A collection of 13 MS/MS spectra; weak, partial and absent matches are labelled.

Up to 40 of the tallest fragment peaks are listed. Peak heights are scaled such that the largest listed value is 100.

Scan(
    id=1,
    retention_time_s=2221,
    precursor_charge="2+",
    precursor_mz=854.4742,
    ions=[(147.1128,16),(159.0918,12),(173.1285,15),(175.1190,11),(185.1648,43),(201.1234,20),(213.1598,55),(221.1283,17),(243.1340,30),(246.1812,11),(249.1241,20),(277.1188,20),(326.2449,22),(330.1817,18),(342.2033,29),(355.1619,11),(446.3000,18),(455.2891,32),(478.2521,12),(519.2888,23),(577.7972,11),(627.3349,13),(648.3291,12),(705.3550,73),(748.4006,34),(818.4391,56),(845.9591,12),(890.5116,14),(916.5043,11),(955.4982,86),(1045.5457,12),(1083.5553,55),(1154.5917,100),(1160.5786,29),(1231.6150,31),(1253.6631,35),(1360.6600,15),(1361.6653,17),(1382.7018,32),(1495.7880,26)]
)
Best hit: LVLEVAQHLGE[+57.0215]STVR (prob. 0.25); other (prob. 0.75)
Precursor neutral mass: 1706.934 Da
Explained peaks:
173.13,int TV-28
175.12,y1
185.16,a2
201.12,int TV
213.16,b2
243.13,int LE
326.24,b3
342.20,int VLE
455.29,b4
478.25,y8(2+)
577.80,y10(2+)
627.33,y11(2+)
648.33,y5
705.36,y6
748.40,y13(2+)
818.44,y7
845.96,precursor-17(2+)
890.51,b8
955.50,y8
1083.56,y9
1154.59,y10
1253.66,y11
1382.70,y12
1495.79,y13

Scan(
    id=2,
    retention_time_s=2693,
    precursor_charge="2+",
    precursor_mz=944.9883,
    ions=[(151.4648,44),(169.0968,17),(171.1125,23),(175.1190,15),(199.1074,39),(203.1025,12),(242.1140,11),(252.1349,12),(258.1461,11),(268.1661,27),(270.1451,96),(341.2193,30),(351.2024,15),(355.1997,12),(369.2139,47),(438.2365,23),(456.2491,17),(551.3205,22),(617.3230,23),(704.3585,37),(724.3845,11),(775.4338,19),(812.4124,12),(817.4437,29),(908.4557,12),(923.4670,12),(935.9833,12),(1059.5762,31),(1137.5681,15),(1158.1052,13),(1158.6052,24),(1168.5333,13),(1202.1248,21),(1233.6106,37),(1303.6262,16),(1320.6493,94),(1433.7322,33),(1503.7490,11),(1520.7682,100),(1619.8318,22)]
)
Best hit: TPAVSISC[+71.0371]LELSNNLEK (prob. 0.90)
Mods: propionamide on C8
Molecular formula: C80H137N21O29S
Calculated monoisotopic mass: 1887.9612 Da
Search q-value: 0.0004
Precursor neutral mass: 1887.962 Da
Explained peaks:
169.10,int PA
171.11,a2
199.11,b2
252.13,b3-18
258.15,y2-18
268.17,int PAV
270.15,b3
341.22,a4
351.20,b4-18
355.20,int PAVS
369.21,b4
438.24,b5-18
456.25,b5
551.32,b6-18
617.32,y5
704.36,y6
817.44,y7
935.98,precursor-18(2+)
1059.58,y9
1233.61,y10
1303.63,y11-17
1320.65,y11
1433.73,y12
1503.75,y13-17
1520.77,y13
1619.83,y14

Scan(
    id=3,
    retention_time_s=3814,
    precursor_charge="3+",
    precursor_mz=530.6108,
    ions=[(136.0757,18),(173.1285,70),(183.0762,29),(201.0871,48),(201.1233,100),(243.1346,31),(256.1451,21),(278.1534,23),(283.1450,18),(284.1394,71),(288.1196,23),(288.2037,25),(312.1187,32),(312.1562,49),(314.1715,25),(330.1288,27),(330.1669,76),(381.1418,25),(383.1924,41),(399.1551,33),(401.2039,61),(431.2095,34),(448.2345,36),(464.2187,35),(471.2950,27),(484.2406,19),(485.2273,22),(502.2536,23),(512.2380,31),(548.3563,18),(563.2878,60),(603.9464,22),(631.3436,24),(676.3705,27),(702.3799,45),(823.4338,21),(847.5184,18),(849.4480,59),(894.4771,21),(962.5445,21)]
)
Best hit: MSTYLVAFIVGEMK as its M+1 isotope (prob. 0.90)
Mods: none
Molecular formula: C73H117N15O20S2
Calculated monoisotopic mass: 1587.8041 Da
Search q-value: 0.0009
Precursor neutral mass: 1588.811 Da (M+1 peak)
Explained peaks:
136.08,imm. Y
278.15,y2
464.22,y4
563.29,y5
676.37,y6
823.43,y7
894.48,y8

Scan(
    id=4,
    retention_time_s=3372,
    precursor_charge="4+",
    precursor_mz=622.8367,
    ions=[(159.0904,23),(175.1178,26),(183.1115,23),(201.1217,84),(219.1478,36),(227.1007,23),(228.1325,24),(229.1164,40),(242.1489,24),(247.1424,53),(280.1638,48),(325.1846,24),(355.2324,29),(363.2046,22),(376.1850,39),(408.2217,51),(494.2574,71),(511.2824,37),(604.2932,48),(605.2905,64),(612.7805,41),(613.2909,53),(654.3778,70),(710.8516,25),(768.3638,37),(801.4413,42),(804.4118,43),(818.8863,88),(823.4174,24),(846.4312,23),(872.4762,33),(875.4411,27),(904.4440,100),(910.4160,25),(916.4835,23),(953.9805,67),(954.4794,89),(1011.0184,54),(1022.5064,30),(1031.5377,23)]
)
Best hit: GAVGALLVYDIAKH[+57.0215]LTYENVER (prob. 0.20); GAVGALLVYD[+57.0215]IAKHLTYENVER (prob. 0.15); other (prob. 0.65)
Precursor neutral mass: 2487.318 Da
Explained peaks, taking the likeliest candidate:
175.12,y1
228.13,b3
904.44,y14(2+)
910.42,y7
953.98,y15(2+)
954.48,y15(2+)+i

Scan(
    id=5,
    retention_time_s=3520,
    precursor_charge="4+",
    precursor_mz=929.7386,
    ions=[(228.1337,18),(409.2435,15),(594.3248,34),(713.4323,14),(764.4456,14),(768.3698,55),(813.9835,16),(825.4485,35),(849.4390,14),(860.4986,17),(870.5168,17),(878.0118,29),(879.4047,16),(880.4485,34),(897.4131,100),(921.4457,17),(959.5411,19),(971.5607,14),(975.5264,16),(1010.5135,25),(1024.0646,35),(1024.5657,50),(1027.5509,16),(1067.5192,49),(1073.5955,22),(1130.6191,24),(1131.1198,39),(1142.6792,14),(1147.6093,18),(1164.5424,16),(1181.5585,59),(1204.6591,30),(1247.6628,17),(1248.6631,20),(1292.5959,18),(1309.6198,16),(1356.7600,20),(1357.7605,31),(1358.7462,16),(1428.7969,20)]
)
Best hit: LNKPFLFDTKPLIVQYEVNFQNGIEC[+71.0371]GGAYVK (prob. 0.75); other (prob. 0.25)
Precursor neutral mass: 3714.925 Da
Explained peaks:
228.13,b2
409.24,y3
594.32,y6
713.43,b6
764.45,b13(2+)
768.37,y7
813.98,b14(2+)
860.50,b7
878.01,b15(2+)
879.40,y8-18
897.41,y8
959.54,b16(2+)
975.53,b8
1024.06,b17(2+)
1024.57,b17(2+)+i
1067.52,y10
1073.60,b18(2+)
1130.62,b19(2+)
1131.12,b19(2+)+i
1164.54,y11-17
1181.56,y11
1204.66,b10
1292.60,y12-17
1309.62,y12

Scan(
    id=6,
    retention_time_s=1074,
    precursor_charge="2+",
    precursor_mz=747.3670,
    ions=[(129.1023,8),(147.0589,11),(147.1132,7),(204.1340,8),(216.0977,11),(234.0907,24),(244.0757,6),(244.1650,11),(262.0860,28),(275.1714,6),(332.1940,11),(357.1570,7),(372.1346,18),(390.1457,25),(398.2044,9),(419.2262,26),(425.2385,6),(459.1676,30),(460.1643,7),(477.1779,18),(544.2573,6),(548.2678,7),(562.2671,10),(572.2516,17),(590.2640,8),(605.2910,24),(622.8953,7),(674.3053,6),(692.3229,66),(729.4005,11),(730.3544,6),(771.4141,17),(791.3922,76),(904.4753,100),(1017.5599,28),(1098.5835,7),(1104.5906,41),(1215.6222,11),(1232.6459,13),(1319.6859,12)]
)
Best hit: [+43.0058]-MSQSIIVSGESGAGK (prob. 0.85); other (prob. 0.15)
Mods: carbamylation on the N-terminus
Molecular formula: C60H104N18O24S
Calculated monoisotopic mass: 1492.7192 Da
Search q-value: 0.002
Precursor neutral mass: 1492.719 Da
Explained peaks:
129.10,y1-18
147.06,a1
147.11,y1
204.13,y2
216.10,int SQ
234.09,a2
244.08,b2-18
262.09,b2
275.17,y3
332.19,y4
372.13,b3-18
390.15,b3
419.23,y5
459.17,b4-18
477.18,b4
548.27,y6
562.27,a5
572.25,b5-18
590.26,b5
605.29,y7
674.31,y8-18
692.32,y8
791.39,y9
904.48,y10
1017.56,y11
1104.59,y12
1215.62,y13-17
1232.65,y13
1319.69,y14

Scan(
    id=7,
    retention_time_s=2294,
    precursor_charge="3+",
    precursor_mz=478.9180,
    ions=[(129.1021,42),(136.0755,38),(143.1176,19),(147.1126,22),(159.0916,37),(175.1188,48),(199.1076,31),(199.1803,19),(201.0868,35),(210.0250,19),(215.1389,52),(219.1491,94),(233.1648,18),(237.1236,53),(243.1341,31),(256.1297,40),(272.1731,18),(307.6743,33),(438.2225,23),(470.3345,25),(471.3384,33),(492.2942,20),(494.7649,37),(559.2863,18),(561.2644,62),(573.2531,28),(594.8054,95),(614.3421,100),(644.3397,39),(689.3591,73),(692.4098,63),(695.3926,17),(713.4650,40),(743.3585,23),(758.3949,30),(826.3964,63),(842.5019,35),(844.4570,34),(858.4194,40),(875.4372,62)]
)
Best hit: FVAELWKD[+57.0215]VDR (prob. 0.40); FVAELWKDVD[+57.0215]R (prob. 0.35); other (prob. 0.25)
Precursor neutral mass: 1433.732 Da
Explained peaks, taking the likeliest candidate:
159.09,imm. W
175.12,y1
219.15,a2
438.22,y6(2+)
494.76,y7(2+)
559.29,y8(2+)
561.26,y4
594.81,y9(2+)
644.34,y10(2+)
689.36,y5
858.42,y6-17
875.44,y6

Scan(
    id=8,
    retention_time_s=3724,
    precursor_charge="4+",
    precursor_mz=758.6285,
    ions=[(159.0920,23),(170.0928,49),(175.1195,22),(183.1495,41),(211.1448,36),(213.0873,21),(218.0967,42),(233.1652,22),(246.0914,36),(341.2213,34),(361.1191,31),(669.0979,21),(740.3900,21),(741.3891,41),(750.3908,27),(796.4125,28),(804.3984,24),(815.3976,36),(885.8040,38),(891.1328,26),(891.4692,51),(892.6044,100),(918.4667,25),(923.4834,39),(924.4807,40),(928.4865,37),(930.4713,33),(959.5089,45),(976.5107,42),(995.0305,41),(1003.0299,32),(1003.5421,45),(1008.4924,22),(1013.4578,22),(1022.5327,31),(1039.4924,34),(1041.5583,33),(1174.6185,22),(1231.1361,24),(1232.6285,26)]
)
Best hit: NMDPLNDNIATLLHQSSDKFVSELW[+15.9949]K (prob. 0.20); NMDP[+15.9949]LNDNIATLLHQSSDKFVSELWK (prob. 0.10); other (prob. 0.70)
Precursor neutral mass: 3030.485 Da
Explained peaks, taking the likeliest candidate:
159.09,imm. W
218.10,a2
246.09,b2
361.12,b3
891.13,y23(3+)
891.47,y23(3+)+i
924.48,y7
1003.03,y17(2+)
1231.14,y21(2+)

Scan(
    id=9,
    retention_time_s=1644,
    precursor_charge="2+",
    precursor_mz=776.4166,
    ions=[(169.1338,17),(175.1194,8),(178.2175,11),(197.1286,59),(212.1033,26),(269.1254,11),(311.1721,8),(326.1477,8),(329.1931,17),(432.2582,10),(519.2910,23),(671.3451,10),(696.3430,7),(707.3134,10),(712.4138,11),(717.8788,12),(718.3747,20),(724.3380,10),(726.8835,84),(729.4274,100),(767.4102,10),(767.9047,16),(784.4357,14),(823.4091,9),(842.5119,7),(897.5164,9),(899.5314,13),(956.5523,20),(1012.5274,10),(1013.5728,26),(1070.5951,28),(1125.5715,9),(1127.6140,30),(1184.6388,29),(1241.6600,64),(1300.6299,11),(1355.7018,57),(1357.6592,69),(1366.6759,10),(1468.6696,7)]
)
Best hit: not identified
Precursor neutral mass: 1550.819 Da

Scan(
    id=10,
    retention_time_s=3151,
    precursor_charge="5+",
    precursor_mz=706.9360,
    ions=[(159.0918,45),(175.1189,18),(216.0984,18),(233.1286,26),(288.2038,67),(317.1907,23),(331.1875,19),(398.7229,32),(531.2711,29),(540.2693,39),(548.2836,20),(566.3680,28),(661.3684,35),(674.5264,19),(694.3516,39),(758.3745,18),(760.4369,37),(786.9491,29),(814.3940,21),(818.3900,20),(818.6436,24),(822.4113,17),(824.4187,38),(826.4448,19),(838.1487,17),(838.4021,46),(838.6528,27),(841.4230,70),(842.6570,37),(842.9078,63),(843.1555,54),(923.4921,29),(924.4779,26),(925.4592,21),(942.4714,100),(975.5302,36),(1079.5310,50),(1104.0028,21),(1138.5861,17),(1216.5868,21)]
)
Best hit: YPIEHGIITNWDD[+57.0215]M[+15.9949]EKIWHHTFYNELR (prob. 0.15); YPIEHGIITNWD[+57.0215]DM[+15.9949]EKIWHHTFYNELR (prob. 0.15); YPIEHGIITNWDDM[+15.9949]E[+57.0215]KIWHHTFYNELR (prob. 0.10); other (prob. 0.60)
Precursor neutral mass: 3529.644 Da
Explained peaks, taking the likeliest candidate:
159.09,imm. W
175.12,y1
216.10,int TN
233.13,a2
288.20,y2
531.27,y8-18(2+)
540.27,y8(2+)
694.35,y5
758.37,y11(2+)
822.41,y12(2+)
841.42,y6
923.49,b8
925.46,y7-17
942.47,y7
1079.53,y8
1104.00,y16(2+)
1138.59,b10
1216.59,y9

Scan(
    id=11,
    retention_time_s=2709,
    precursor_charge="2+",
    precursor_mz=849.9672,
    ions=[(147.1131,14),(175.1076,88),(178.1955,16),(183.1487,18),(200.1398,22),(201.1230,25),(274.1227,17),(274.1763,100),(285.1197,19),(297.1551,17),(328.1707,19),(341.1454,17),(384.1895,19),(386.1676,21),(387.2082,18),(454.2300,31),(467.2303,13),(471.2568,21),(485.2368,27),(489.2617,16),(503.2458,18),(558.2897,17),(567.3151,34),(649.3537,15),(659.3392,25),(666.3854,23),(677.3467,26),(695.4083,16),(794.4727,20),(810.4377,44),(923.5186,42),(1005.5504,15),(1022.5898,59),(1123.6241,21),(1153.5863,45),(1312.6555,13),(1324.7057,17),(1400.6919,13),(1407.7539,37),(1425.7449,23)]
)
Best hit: not identified
Precursor neutral mass: 1697.920 Da

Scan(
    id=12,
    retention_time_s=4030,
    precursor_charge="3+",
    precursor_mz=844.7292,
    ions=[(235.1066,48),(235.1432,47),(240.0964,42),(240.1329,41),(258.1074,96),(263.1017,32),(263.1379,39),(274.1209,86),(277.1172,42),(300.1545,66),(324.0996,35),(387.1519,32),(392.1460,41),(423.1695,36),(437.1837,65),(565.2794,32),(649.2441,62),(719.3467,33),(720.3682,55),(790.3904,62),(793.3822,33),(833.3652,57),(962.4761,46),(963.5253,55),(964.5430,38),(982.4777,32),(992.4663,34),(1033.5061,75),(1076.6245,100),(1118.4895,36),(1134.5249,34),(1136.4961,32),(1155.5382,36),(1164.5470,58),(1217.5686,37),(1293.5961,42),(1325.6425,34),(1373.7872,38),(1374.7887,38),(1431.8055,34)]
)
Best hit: LC[+57.0215]YVALDFEQEMATAASSSSLE[-18.0106]K (prob. 0.15); LC[+57.0215]YVALDFEQEMATAASSSS[-18.0106]LEK (prob. 0.05); LC[+57.0215]YVALDFEQEMATAASS[-18.0106]SSLEK (prob. 0.05); LC[+57.0215]YVALDFEQEMATAAS[-18.0106]SSSLEK (prob. 0.05); other (prob. 0.70)
Precursor neutral mass: 2531.166 Da
Explained peaks, taking the likeliest candidate:
240.13,y2-18
274.12,b2
300.15,int ALD
387.15,int EQE
392.15,int DFE
423.17,int C[+57.0215]YV
437.18,b3
719.35,y7
720.37,b6
790.39,y8
962.48,y10
982.48,b8
1033.51,y11
1164.55,y12
1293.60,y13

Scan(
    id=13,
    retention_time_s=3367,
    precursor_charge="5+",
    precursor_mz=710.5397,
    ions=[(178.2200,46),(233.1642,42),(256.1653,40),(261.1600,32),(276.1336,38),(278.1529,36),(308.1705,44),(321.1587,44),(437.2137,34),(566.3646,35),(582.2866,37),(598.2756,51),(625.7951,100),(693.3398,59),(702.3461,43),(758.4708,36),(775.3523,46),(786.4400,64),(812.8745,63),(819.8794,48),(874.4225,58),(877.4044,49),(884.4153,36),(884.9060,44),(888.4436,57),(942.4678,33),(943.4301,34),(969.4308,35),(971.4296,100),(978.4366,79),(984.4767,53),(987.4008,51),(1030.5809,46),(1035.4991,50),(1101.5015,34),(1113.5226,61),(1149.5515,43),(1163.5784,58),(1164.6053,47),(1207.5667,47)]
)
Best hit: FRC[+57.0215]PE[+14.0157]ALFQPSFLGMESC[+57.0215]GIHETTFNSIMK (prob. 0.20); FR[+14.0157]C[+57.0215]PEALFQPSFLGMESC[+57.0215]GIHETTFNSIMK (prob. 0.15); other (prob. 0.65)
Precursor neutral mass: 3547.662 Da
Explained peaks, taking the likeliest candidate:
278.15,y2
308.17,int GIH
437.21,int GIHE
582.29,b9(2+)
775.35,b6
812.87,y14(2+)
877.40,y15(2+)
888.44,b7
971.43,y17(2+)
1035.50,b8
1101.50,y19(2+)
1163.58,b9
1207.57,y10

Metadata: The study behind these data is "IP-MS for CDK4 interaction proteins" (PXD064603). Sample species: Homo sapiens. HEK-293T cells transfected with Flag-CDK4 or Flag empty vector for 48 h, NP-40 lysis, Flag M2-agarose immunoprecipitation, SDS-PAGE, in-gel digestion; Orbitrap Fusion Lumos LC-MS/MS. The sample: strain: HEK-293T; material: cells; genotype: Flag-CDK4 overexpression; treatment: anti-Flag immunoprecipitation; time: 48 h after transfection; extract: Flag M2-agarose pull-down, SDS-PAGE. The proteins underwent trypsin digestion. MS2 spectra: HCD, acquired on Orbitrap Fusion Lumos.